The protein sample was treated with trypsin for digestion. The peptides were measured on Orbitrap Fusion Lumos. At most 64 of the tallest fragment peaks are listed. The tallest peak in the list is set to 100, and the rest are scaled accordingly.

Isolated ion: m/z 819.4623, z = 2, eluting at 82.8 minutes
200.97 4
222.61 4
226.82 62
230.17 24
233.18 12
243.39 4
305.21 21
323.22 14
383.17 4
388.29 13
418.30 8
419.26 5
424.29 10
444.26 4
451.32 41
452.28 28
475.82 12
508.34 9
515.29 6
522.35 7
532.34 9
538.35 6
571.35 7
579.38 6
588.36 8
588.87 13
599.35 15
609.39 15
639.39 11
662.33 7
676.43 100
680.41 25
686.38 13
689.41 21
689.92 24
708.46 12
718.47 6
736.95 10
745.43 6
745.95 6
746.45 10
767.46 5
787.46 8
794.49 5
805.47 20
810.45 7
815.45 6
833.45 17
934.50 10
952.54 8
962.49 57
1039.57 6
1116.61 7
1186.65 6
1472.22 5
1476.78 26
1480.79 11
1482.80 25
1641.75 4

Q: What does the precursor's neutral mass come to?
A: The calculation (m/z − 1.00728) × 2 returns 1636.910 Da.

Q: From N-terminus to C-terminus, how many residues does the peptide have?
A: Residues: 9.

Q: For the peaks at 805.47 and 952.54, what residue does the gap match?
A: The match is phenylalanine (F): gap 147.07, residue mass 147.07.

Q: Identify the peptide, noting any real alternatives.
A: [TMTpro]-FFSFEPGAK[TMTpro]
Match confidence: 0.99

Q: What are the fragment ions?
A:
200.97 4 unassigned
222.61 4 unassigned
226.82 62 unassigned
230.17 24 unassigned
233.18 12 unassigned
243.39 4 unassigned
305.21 21 intact tag
323.22 14 unassigned
383.17 4 unassigned
388.29 13 unassigned
418.30 8 unassigned
419.26 5 unassigned
424.29 10 a(1)
444.26 4 unassigned
451.32 41 y(1)
452.28 28 b(1)
475.82 12 unassigned
508.34 9 unassigned
515.29 6 unassigned
522.35 7 y(2)
532.34 9 unassigned
538.35 6 unassigned
571.35 7 a(2)
579.38 6 y(3)
588.36 8 unassigned
588.87 13 unassigned
599.35 15 b(2)
609.39 15 unassigned
639.39 11 unassigned
662.33 7 unassigned
676.43 100 y(4)
680.41 25 unassigned
686.38 13 b(3)
689.41 21 unassigned
689.92 24 unassigned
708.46 12 unassigned
718.47 6 unassigned
736.95 10 unassigned
745.43 6 unassigned
745.95 6 unassigned
746.45 10 unassigned
767.46 5 unassigned
787.46 8 y(5)-H2O
794.49 5 unassigned
805.47 20 y(5)
810.45 7 p-H2O²⁺
815.45 6 b(4)-H2O
833.45 17 b(4)
934.50 10 a(5)
952.54 8 y(6)
962.49 57 b(5)
1039.57 6 y(7)
1116.61 7 unassigned
1186.65 6 y(8)
1472.22 5 unassigned
1476.78 26 unassigned
1480.79 11 unassigned
1482.80 25 unassigned
1641.75 4 unassigned

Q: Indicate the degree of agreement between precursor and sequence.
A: The m/z should be 819.4628 in theory, so the error is -0.6 ppm.

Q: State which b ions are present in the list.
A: b1, b2, b3, b4 and b5.